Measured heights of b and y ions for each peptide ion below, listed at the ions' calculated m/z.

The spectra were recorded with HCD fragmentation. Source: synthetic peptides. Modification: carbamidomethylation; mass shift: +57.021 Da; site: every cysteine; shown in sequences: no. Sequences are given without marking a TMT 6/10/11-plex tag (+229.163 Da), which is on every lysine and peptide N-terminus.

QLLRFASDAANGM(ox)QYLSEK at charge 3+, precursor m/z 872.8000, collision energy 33
120.081(60) (imm(F))
358.229(200) (b1)
370.753(90) (b4(2+))
376.276(1000) (y1)
471.313(140) (b2)
479.805(30) (b6(2+))
505.318(390) (y2)
523.321(30) (b7(2+))
580.835(730) (b8(2+))
584.397(100) (b3)
592.350(840) (y3)
616.353(150) (b9(2+))
651.872(110) (b10(2+))
705.434(610) (y4)
708.893(230) (b11(2+))
737.404(330) (b12(2+))
740.498(40) (b4)
810.922(50) (b13(2+))
868.498(340) (y5)
874.951(50) (b14(2+))
996.556(130) (y6)
1160.662(290) (b8)
1302.737(80) (b10)
1416.780(60) (b11)
1473.801(50) (b12)

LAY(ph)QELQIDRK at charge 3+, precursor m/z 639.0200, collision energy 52
266.692(260) (y2(2+))
324.206(10) (y3(2+))
343.254(910) (b1)
376.276(540) (y1)
380.748(30) (y4(2+))
414.291(1000) (b2)
444.777(20) (y5(2+))
501.319(40) (y6(2+))
532.377(130) (y2)
565.840(10) (y7(2+))
647.404(10) (y3)
657.321(310) (b3)
785.380(160) (b4)
888.546(20) (y5)
914.422(120) (b5)
1001.630(20) (y6)
1027.506(20) (b6)
1130.673(20) (y7)

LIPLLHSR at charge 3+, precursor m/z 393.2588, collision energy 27
175.119(60) (y1)
200.109(250) (y3(2+))
256.651(110) (y4(2+))
262.151(160) (y2)
343.254(180) (b1)
361.719(120) (y6(2+))
399.210(660) (y3)
456.338(1000) (b2)
458.813(10) (b6(2+))
512.294(480) (y4)
553.391(20) (b3)
625.378(100) (y5)
666.475(320) (b4)
722.431(50) (y6)
779.559(60) (b5)

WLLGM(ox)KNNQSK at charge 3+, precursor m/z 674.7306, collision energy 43
376.276(370) (y1)
416.250(1000) (b1)
463.308(330) (y2)
529.334(680) (b2)
588.859(140) (y6(2+))
591.366(140) (y3)
642.418(290) (b3)
659.391(90) (b7(2+))
699.439(180) (b4)
705.409(130) (y4)
819.452(150) (y5)